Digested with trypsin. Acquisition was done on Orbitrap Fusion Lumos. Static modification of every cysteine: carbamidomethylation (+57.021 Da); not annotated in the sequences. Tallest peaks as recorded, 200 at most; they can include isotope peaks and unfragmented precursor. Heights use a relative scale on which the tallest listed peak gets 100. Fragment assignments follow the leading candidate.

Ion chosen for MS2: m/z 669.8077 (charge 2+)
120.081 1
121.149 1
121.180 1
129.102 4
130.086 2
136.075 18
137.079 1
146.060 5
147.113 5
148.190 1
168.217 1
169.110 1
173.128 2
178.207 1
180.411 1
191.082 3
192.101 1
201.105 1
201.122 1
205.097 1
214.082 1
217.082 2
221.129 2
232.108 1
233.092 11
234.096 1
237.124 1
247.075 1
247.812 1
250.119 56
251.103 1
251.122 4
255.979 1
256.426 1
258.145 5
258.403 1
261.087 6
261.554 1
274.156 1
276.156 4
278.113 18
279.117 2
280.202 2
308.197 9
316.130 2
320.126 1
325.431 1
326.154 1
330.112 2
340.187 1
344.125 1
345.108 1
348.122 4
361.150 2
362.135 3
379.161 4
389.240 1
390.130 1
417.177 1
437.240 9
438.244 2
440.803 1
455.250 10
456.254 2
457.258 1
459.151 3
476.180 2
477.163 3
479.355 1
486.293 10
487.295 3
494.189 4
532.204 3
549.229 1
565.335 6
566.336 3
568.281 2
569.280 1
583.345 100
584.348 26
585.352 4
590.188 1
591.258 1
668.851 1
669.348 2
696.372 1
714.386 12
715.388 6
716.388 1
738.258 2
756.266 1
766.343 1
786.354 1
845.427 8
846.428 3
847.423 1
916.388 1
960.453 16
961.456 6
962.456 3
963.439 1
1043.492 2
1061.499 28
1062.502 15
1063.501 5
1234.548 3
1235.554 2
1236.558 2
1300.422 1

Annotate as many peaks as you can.
583.345 y(5), 250.119 a(2), 1061.499 y(9), 584.348 y(5) isotope, 136.075 imm(Y), 278.113 b(2), 960.453 y(8), 1062.502 y(9) isotope, 714.386 y(6), 486.293 y(4), 437.240 PPIE internal, 308.197 PPI internal, 845.427 y(7), 565.335 y(5)-H2O, 961.456 y(8) isotope, 715.388 y(6) isotope, 261.087 b(2)-NH3, 258.145 y(2)-H2O, 1063.501 y(9) 2nd isotope, 147.113 y(1), 348.122 TDM internal, 251.122 a(2) isotope, 276.156 y(2), 129.102 y(1)-H2O, 494.189 b(4), 379.161 b(3), 585.352 y(5) 2nd isotope, 846.428 y(7) isotope, 362.135 b(3)-NH3, 962.456 y(8) 2nd isotope, 566.336 y(5)-H2O isotope, 477.163 b(4)-NH3, 487.295 y(4) isotope, 438.244 PPIE internal isotope, 130.086 y(1)-NH3, 738.258 b(6)-H2O, 330.112 TDM-H2O internal, 1043.492 y(9)-H2O, 279.117 b(2) isotope, 217.082 TD internal, 361.150 b(3)-H2O, 476.180 b(4)-H2O, 696.372 y(6)-H2O, 326.154 MPP internal, 137.079 imm(Y) isotope, 247.075 DM internal, 340.187 PIE internal, 716.388 y(6) 2nd isotope, 756.266 b(6), 389.240 y(3)

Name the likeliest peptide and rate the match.
NYTDMMPPIEK (99%)

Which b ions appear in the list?
b2, b3, b4 and b6.

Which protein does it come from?
Uncharacterized protein (Fjoh_2059, A5FI83), residues 1215 to 1225.

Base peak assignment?
Ion: y(5). m/z: 583.345. Corresponds to the last 5 residues (PPIEK), charge 1+.